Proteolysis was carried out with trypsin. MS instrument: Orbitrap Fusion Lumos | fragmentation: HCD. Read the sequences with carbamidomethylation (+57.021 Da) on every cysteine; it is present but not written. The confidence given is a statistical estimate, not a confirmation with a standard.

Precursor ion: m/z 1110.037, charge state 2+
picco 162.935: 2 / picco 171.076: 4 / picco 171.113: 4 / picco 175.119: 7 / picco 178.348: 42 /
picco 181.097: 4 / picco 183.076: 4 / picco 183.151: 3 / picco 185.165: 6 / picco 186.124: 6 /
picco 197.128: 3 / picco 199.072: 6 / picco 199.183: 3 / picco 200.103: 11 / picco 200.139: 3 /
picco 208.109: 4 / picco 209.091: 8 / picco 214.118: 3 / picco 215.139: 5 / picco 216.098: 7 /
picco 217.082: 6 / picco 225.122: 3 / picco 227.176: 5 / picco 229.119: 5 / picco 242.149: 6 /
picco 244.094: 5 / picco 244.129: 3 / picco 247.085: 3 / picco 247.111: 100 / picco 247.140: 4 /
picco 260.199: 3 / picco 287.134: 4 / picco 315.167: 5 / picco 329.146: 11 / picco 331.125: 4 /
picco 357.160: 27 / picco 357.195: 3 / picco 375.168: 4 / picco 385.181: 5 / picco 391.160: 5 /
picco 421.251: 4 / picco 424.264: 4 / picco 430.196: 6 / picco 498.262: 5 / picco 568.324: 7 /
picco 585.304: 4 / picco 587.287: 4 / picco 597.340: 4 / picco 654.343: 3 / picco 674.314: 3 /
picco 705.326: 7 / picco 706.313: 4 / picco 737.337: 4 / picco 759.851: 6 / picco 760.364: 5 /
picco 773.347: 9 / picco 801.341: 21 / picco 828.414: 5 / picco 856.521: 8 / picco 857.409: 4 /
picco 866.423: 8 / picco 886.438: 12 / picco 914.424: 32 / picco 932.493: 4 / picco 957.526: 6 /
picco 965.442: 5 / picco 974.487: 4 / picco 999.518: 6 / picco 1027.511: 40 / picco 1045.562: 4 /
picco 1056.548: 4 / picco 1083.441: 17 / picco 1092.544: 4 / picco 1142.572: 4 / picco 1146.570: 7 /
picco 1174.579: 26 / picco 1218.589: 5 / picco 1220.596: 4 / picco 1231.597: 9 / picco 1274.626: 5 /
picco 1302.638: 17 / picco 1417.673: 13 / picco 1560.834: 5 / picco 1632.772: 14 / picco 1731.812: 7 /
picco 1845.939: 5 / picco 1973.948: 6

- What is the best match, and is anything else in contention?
  AQEMFGHLLFGADTNVIQPM
Certainty: secure

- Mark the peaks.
  183.08 = b2-NH3; 186.12 = internal NV-CO; 199.07 = internal DT-H2O; 199.18 = internal LL-CO; 200.10 = b2; 214.12 = internal NV; 216.10 = internal TN; 217.08 = internal DT; 227.18 = internal LL; 242.15 = internal IQ; 244.09 = internal GAD; 247.11 = y2; 315.17 = internal TNV; 329.15 = b3; 331.13 = internal DTN; 357.16 = y3-H2O; 375.17 = y3; 391.16 = internal FGAD; 430.20 = internal DTNV; 759.85 = b14²⁺; 773.35 = a7; 801.34 = b7; 857.41 = b16-H2O²⁺; 866.42 = b16²⁺; 914.42 = b8; 999.52 = a9; 1027.51 = b9; 1174.58 = b10; 1231.60 = b11; 1302.64 = b12; 1417.67 = b13; 1632.77 = b15; 1731.81 = b16

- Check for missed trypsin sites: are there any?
  Missed cleavages: none.

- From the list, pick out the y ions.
  y2 and y3.

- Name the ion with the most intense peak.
  Peak at m/z 247.111, assigned y2: the last 2 residues (PM), charge 1+.

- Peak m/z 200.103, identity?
  The peak at m/z 200.103 comes from b2, that is, the first 2 residues (AQ), charge 1+.